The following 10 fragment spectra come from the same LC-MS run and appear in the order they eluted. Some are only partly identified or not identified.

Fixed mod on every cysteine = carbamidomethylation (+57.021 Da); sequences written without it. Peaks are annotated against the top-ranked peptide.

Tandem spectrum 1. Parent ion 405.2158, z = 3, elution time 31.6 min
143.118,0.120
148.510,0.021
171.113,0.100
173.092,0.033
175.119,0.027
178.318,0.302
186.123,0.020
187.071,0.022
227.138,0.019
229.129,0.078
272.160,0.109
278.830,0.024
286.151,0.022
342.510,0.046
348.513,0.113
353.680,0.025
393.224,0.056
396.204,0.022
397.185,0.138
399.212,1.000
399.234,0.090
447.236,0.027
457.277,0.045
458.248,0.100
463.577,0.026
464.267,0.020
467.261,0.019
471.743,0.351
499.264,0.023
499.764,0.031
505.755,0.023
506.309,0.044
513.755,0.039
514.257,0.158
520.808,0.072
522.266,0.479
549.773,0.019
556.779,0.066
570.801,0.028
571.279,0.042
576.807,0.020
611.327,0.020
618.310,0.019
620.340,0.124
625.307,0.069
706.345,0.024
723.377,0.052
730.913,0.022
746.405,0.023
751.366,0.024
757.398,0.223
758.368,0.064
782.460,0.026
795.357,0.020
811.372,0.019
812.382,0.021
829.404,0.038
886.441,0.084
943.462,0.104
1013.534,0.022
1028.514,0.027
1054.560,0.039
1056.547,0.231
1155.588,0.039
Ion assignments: 175.12 y1; 611.33 y5; 471.74 y8++; 522.27 y9++; 348.51 y9+++; 458.25 z4; 758.37 z6; 829.40 z7; 514.26 z9++; 570.80 z10++; 171.11 b2; 272.16 b3; 457.28 c5; 620.34 c6; 757.40 c7; 886.44 c8; 943.46 c9; 1056.55 c10; 513.76 y9-NH3++; 1028.51 z9+H; 143.12 a2; 399.21 precursor-H2O+++; 187.07 internal EG
Likeliest peptide: GLTPAYHEGLR
Est. probability: 0.99
Modifications: none
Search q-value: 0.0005
Order taken from the database: none

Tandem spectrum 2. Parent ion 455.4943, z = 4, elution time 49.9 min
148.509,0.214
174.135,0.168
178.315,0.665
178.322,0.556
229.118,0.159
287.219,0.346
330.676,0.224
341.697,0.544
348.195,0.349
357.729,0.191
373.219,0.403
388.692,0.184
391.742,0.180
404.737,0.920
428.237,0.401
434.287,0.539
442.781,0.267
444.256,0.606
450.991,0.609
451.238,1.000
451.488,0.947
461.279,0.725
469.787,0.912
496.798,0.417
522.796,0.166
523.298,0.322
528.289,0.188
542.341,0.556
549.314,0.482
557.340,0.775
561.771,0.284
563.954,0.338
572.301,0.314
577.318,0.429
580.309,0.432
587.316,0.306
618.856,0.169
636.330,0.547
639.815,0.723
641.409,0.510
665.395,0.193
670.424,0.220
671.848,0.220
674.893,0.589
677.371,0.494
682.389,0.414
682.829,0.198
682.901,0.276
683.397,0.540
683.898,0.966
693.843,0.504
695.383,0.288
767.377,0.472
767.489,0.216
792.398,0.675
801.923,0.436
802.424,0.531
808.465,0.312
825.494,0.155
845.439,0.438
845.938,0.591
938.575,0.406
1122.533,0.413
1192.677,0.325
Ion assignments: 357.73 y7++; 442.78 y9++; 522.80 y10++; 580.31 y11++; 542.34 z5; 641.41 z6; 572.30 z11++; 636.33 z12++; 693.84 z13++; 767.38 z14++; 330.68 b5++; 287.22 c2; 434.29 c3; 549.31 c4; 677.37 c5; 792.40 c6; 1122.53 c9; 561.77 c9++; 639.82 c11++; 801.92 c14++; 845.44 c15++; 450.99 precursor-H2O++++; 451.24 precursor-NH3++++; 451.49 precursor-NH3++++ M+1; 802.42 c14++ M+1; 845.94 c15++ M+1
Likeliest peptide: IRFDQDCGIGVKPVSK
Est. probability: 0.99
Modifications: only the fixed ones
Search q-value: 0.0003
Order taken from the database: I1-R2, G8-I9, K12-V14

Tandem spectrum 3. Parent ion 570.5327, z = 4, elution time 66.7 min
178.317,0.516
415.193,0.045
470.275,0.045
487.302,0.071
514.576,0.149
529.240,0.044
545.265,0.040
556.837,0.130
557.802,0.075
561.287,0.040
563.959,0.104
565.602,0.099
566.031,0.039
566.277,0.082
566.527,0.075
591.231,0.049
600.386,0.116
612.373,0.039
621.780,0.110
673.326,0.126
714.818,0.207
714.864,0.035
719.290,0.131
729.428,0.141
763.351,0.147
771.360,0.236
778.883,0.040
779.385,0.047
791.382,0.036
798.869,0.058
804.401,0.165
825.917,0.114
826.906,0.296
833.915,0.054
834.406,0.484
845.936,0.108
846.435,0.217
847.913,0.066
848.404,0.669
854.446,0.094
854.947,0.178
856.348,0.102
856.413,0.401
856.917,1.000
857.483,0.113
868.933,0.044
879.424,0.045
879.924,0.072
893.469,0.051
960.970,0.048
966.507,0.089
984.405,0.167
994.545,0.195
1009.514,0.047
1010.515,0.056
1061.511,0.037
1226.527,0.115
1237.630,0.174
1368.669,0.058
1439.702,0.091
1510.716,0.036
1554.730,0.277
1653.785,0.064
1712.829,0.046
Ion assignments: 804.40 z13++; 960.97 z16++; 1010.52 z17++; 1653.79 b14; 545.27 c5; 673.33 c6; 778.88 c13++; 879.42 c15++; 1061.51 c18++; 1009.51 y17-H2O++; 566.03 precursor-H2O++++; 566.28 precursor-NH3++++; 566.53 precursor-NH3++++ M+1; 779.39 c13++ M+1; 879.92 c15++ M+1
Likeliest peptide: QDVQGQRPMWAIENSLNHR
Est. probability: 0.90
Modifications: none
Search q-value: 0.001
Order taken from the database: Q1-D2, Q4-G5, R7-E13, L16-H18

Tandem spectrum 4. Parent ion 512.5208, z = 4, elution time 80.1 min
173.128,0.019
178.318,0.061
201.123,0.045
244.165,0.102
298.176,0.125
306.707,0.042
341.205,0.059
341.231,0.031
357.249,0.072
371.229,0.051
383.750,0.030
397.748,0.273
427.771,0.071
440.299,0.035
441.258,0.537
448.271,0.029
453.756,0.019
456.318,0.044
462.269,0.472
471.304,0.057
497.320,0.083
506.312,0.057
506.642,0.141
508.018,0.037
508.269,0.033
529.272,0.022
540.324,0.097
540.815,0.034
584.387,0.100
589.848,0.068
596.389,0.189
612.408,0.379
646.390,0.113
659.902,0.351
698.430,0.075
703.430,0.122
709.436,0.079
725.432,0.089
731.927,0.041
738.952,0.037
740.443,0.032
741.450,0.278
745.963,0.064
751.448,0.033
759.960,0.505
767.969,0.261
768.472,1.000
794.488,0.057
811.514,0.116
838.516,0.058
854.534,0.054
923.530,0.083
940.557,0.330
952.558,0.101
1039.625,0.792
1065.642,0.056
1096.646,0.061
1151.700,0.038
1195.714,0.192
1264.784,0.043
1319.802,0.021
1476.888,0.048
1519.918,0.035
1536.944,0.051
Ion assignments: 529.27 y4; 508.02 precursor-H2O++++; 508.27 precursor-NH3++++
Likeliest peptide: HVIELHVPYLETSPQER
Est. probability: 0.50
Next best: something else [0.50]
Likely interfering peptide: TVRPLNIEVGVLPK/3 at m/z 512.32, with 201.12 b2; 244.17 y2; 357.25 y3; 456.32 y4; 612.41 y6; 741.45 y7; 794.49 b7; 854.53 y8; 923.53 b8

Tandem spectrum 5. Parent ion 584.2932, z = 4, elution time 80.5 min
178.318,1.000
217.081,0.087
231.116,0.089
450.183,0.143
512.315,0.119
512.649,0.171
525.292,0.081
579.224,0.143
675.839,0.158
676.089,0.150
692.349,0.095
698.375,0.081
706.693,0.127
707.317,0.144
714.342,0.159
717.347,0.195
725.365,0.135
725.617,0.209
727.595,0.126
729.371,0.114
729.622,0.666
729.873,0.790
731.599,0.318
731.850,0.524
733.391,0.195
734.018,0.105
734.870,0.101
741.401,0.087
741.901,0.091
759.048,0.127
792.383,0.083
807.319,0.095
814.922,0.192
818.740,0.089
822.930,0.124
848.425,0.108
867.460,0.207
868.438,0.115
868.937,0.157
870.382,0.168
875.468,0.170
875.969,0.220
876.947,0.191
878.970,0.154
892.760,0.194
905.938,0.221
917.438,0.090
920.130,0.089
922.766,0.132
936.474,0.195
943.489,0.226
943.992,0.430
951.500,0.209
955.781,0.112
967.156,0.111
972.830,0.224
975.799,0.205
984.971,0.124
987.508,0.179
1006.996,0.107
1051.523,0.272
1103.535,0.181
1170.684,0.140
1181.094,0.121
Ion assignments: 741.40 y15++; 822.93 y16++; 951.50 y18++; 706.69 y20+++; 525.29 z5; 733.39 z15++; 814.92 z16++; 878.97 z17++; 943.49 z18++; 1051.52 z20++; 217.08 b2; 450.18 c4; 579.22 c5; 707.32 c6; 870.38 c7; 848.43 c16++; 905.94 c17++; 984.97 c19++; 717.35 b14-NH3++; 741.90 y15++ M+1; 943.99 z18++ M+1
Likeliest peptide: TDESEKYAAGLTALDIDTGHVK
Est. probability: 0.90
Modifications: none
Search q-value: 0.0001
Order taken from the database: T1-D2, E3-S4, A8-I16, T18-G19, H20-K22

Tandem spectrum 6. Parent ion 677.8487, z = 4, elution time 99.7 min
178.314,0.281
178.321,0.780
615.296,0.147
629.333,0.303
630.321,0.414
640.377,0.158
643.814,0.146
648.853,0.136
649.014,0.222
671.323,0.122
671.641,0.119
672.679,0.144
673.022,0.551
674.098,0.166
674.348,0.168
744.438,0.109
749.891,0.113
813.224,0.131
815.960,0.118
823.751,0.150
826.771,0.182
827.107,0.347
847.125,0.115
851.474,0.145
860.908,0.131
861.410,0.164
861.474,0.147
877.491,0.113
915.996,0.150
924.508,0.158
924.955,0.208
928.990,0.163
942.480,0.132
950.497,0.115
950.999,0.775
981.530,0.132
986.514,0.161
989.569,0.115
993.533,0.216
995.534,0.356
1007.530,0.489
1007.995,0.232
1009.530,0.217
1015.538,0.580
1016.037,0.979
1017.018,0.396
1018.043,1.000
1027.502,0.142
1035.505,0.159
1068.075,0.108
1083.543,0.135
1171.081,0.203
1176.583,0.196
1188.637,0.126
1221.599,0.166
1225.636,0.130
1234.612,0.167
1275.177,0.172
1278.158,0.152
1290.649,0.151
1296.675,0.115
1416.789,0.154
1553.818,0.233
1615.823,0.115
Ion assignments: 877.49 y7; 861.47 z7; 989.57 z8; 1035.51 z17++; 1171.08 z20++; 1221.60 z21++; 640.38 c6; 1225.64 c11; 860.91 c15++; 924.96 c16++; 1083.54 c19++; 1176.58 c20++; 861.41 c15++ M+1
Likeliest peptide: LHTAISDLEVENHDEKGFLWNLK
Est. probability: 0.90
Modifications: none
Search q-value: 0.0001
Order taken from the database: L1-H2, A4-S6, D7-E11, N12-E15, G17-L19, N21-K23

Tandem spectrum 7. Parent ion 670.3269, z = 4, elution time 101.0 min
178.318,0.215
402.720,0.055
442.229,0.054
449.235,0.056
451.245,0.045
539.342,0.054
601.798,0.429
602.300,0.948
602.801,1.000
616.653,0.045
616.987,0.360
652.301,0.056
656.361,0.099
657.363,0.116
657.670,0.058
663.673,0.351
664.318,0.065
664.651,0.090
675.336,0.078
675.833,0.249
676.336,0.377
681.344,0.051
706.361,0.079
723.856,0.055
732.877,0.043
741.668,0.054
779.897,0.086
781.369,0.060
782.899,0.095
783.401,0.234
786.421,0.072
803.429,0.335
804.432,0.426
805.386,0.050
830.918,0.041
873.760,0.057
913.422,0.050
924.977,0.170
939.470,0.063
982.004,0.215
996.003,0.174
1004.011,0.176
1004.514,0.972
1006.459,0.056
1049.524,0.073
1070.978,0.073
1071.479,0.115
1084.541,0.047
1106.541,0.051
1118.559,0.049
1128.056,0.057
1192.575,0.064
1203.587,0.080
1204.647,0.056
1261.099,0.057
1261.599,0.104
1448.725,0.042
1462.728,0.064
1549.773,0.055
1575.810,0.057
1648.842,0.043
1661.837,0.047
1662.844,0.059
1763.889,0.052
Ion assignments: 539.34 z5; 1118.56 z10; 681.34 z12++; 830.92 z15++; 1084.54 z20++; 1128.06 z21++; 1192.58 z22++; 741.67 b20+++; 1203.59 c11; 602.30 c11++; 723.86 c13++; 781.37 c14++; 913.42 c16++; 1006.46 c18++; 1070.98 c19++; 1261.10 c23++; 1661.84 z15+H; 602.80 c11++ M+1; 1071.48 c19++ M+1; 1261.60 c23++ M+1; 1662.84 z15+H M+1
Likeliest peptide: MFESAEIGHAIDKDTYDAEVPALR
Est. probability: 0.99
Modifications: none
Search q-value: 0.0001
Order taken from the database: M1-F2, A5-H9, A10-I11, T15-Y16, D17-A18, P21-L23

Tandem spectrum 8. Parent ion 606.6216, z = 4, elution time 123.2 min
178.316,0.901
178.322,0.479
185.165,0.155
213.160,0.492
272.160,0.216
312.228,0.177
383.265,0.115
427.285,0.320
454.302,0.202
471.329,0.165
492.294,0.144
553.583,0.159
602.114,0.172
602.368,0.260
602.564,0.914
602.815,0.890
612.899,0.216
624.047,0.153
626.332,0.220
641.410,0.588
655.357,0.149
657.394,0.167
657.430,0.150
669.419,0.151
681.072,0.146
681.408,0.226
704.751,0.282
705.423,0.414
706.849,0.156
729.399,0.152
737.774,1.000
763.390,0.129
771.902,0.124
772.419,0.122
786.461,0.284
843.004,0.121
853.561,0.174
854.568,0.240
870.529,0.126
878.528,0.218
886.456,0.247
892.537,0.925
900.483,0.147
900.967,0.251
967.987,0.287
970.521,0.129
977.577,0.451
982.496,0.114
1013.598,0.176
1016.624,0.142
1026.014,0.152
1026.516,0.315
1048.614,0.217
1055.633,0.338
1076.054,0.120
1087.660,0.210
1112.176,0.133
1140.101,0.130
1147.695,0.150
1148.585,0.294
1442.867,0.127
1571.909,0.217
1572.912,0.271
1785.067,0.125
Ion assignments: 657.43 y6; 612.90 y11++; 657.39 y18+++; 681.07 y19+++; 704.75 y20+++; 737.77 y21+++; 553.58 y21++++; 641.41 z6; 853.56 z8; 427.29 z8++; 878.53 z16++; 977.58 z18++; 1048.61 z20++; 213.16 b2; 312.23 b3; 383.27 b4; 454.30 b5; 471.33 c5; 1016.62 c10; 1087.66 c11; 1442.87 c14; 1571.91 c15; 786.46 c15++; 843.00 c16++; 892.54 c17++; 1055.63 c20++; 1112.18 c21++; 1147.70 c22++; 854.57 z8+H; 185.17 a2; 602.11 precursor-H2O++++; 602.37 precursor-NH3++++; 681.41 y19+++ M+1; 1572.91 c15 M+1
Likeliest peptide: LVVAATPIPHAEILELVKPTLAK
Est. probability: 0.99
Modifications: none
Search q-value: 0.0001
Order taken from the database: L1-V2, T6-P7, I8-H10, K18-T20

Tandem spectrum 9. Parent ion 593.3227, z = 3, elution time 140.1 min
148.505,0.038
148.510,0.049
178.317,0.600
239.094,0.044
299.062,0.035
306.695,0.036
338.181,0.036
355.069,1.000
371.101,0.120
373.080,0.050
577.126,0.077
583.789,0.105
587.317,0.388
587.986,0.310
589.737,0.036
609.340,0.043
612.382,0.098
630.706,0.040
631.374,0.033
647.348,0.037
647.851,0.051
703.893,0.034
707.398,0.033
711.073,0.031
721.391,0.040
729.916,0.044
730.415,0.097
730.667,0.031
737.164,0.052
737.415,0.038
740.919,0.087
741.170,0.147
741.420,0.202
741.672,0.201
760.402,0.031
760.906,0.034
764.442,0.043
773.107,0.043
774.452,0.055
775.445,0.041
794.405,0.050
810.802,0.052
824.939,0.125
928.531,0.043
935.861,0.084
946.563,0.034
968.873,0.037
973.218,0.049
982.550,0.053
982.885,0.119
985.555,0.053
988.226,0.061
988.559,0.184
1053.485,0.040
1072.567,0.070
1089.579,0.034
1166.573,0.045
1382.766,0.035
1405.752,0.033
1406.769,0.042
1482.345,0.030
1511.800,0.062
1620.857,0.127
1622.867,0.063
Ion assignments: 1406.77 y12; 703.89 y12++; 794.41 z6; 760.40 z13++; 928.53 c8; 985.56 c9; 1382.77 c12; 1511.80 c13; 824.94 c14++; 587.32 precursor-H2O+++; 760.91 z13++ M+1
Likeliest peptide: ELEIAELLGFLHEHK
Est. probability: 0.90
Modifications: none
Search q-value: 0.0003
Order taken from the database: E1-L2, I4-L8, F10-H12

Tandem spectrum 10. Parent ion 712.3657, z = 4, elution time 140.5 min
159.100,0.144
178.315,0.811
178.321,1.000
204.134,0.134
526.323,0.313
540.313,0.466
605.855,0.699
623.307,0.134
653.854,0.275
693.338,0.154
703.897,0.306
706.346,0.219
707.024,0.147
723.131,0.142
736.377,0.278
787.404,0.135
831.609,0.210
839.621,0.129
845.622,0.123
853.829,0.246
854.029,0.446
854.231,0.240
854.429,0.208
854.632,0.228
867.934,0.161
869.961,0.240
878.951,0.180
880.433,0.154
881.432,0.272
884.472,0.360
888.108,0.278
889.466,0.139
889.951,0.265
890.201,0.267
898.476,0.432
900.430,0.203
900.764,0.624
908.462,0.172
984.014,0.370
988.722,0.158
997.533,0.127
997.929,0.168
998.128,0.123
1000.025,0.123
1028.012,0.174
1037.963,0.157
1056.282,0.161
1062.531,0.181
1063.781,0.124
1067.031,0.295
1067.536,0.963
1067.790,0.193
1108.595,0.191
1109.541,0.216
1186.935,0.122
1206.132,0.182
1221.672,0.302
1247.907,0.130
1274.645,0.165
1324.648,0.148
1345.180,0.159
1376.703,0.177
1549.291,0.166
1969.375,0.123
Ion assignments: 888.11 y23+++; 159.10 z1; 881.43 z7; 1109.54 z9; 736.38 z12++; 1000.03 z17++; 1376.70 c13; 869.96 c16++; 984.01 c18++; 1206.13 c22++; 1345.18 c24++; 1274.65 c12-H
Likeliest peptide: AIDGEQAFEILATKPHLDLMVTDYR
Est. probability: 0.90
Modifications: none
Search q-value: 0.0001
Order taken from the database: A1-I2, D3-F8, E9-T13, K14-H16, L17-D18, L19-T22, D23-Y24

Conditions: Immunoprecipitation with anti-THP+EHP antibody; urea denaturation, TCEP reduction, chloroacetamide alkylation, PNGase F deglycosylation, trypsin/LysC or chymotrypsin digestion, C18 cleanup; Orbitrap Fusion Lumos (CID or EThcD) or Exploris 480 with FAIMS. The sample: organism: Homo sapiens; method: Orbitrap Fusion Lumos, trypsin digest, EThcD. Digested with trypsin. The peptide ions were fragmented by EThcD.